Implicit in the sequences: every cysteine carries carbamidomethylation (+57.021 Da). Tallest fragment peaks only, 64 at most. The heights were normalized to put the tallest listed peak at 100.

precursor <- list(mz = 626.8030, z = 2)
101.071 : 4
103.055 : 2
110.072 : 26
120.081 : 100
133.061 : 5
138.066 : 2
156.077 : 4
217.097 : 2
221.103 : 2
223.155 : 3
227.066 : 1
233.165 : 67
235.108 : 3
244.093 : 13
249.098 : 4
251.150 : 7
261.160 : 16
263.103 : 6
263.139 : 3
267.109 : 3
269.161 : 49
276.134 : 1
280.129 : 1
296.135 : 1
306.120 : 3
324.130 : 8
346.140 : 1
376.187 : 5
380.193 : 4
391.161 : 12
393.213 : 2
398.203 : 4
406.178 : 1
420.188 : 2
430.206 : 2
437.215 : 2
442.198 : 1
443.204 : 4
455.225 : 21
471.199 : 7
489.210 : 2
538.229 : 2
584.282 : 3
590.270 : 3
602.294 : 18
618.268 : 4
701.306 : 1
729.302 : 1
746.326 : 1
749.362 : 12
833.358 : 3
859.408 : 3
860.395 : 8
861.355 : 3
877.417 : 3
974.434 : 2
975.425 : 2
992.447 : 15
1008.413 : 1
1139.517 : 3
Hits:
1. LFDQFFGEHL, probability 0.99
Modifications: none; Chemical formula: C61H81N13O16; Calculated monoisotopic mass: 1251.5924 Da; Precursor error: -0.8 ppm; Explained intensity: 88%; Bonds covered: 8 of 9; From protein: Alpha-crystallin B chain (CRYAB, P02511); Position in protein: 23-32; Neutral mass: 1251.591 Da; Cleavage: one end was not made by the enzyme
Ions assigned: 101.071 -> Imm-Q, 110.072 -> Imm-H, 120.081 -> Imm-F, 233.165 -> a2, 235.108 -> internal FD-CO, 244.093 -> internal DQ, 249.098 -> internal EH-H2O, 251.150 -> y2-H2O, 261.160 -> b2, 263.103 -> internal FD, 267.109 -> internal EH, 269.161 -> y2, 276.134 -> internal QF, 306.120 -> internal GEH-H2O, 324.130 -> internal GEH, 376.187 -> b3, 380.193 -> y3-H2O, 391.161 -> internal FDQ, 398.203 -> y3, 430.206 -> y7-H2O 2+, 437.215 -> y4-H2O, 455.225 -> y4, 471.199 -> internal FGEH, 538.229 -> internal FDQF, 584.282 -> y5-H2O, 602.294 -> y5, 749.362 -> y6, 859.408 -> y7-H2O, 860.395 -> y7-NH3, 877.417 -> y7, 974.434 -> y8-H2O, 975.425 -> y8-NH3, 992.447 -> y8, 1139.517 -> y9

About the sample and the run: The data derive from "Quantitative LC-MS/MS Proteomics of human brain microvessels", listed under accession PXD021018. The sample was sourced from Homo sapiens. The digesting enzyme was trypsin. Acquired on Q Exactive HF with HCD.